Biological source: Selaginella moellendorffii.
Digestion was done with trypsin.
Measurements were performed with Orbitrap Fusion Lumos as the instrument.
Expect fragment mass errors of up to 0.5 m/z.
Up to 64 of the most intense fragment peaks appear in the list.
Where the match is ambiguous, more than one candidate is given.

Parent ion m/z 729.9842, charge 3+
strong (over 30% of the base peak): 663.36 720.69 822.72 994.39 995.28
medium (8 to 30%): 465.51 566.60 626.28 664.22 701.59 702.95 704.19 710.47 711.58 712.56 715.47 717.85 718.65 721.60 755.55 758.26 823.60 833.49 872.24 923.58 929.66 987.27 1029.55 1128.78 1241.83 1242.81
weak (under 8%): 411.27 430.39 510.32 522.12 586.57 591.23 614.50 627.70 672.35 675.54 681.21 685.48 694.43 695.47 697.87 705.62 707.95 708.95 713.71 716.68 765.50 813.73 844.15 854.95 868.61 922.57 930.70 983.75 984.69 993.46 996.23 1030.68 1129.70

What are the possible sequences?
* QSETVELDDEIPM[+15.9949]EDEHR	99%

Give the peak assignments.
m/z 685.48: y5
m/z 465.51: y7++ +PM[+15.9949]
m/z 701.59: y11++
m/z 758.26: y12++ +L
m/z 822.72: y13++ +E
m/z 872.24: y14++ +V
m/z 922.57: y15++ +T
m/z 987.27: y16++ +E